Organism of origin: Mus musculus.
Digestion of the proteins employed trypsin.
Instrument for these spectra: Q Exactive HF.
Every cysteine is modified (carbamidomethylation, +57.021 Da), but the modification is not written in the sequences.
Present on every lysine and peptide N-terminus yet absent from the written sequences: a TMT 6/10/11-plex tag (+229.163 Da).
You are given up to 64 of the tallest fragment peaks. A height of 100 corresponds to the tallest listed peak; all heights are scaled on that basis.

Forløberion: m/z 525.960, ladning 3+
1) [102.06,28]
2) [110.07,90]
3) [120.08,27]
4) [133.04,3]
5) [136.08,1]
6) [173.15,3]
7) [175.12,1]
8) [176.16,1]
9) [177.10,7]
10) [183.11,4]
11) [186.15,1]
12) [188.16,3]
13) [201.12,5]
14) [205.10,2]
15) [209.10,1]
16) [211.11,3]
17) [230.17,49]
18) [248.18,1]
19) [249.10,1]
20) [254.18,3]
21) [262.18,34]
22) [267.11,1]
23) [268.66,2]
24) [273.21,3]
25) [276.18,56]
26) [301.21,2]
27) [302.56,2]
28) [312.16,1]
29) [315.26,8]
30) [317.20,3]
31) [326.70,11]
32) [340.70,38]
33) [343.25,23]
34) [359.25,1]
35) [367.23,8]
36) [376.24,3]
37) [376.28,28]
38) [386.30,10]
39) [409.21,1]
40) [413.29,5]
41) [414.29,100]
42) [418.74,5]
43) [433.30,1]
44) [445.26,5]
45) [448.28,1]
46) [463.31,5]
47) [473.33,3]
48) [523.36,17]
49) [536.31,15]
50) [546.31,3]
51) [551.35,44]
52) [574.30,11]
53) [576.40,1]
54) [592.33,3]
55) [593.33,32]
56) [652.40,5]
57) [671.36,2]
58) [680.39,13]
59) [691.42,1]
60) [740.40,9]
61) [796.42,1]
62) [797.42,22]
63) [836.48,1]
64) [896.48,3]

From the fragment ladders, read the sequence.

A neutral mass of 1574.858 Da follows from the precursor at m/z 525.960 with charge 3+.

y ladder as read from the C-terminus, with water plus a proton (19.018) as the base:
y1 376.28: +357.26 = K(+229.16)
y2 536.31: +160.03 = C(+57.02)
y3 593.33: +57.02 = G
y4 740.40: +147.07 = F
y5 797.42: +57.02 = G
y6 896.48: +99.06 = V
Beyond the last y ion, up to the whole peptide (MH+): 679.39 = an unassigned stretch

Start at 1.007 (a proton) and follow the b series from the N-terminus:
b1 343.25: +342.24 = L/I with the terminal +229.16
b2 414.29: +71.04 = A
b3 551.35: +137.06 = H
b4 680.39: +129.04 = E
b? 836.48: +156.09 = a gap consistent with R, or G + V

The matching peptide is LAHEVGFGCK; 1574.864 Da is its calculated mass. The ladders do not distinguish L from I.

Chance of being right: 0.90
Fragment matches: 102.06 immonium E, 110.07 immonium H, 120.08 immonium F, 133.04 immonium C(cam), 177.10 int(GF-CO), 205.10 int(GF), 209.10 int(AH), 230.17 whole tag, 249.10 int(HE-H2O), 267.11 int(HE), 268.66 y2++, 276.18 b3++, 315.26 a1, 340.70 b4++, 343.25 b1, 359.25 y1-NH3, 376.28 y1, 386.30 a2, 414.29 b2, 418.74 b6++, 523.36 a3, 536.31 y2, 551.35 b3, 593.33 y3, 652.40 a4, 680.39 b4, 740.40 y4, 797.42 y5, 836.48 b6, 896.48 y6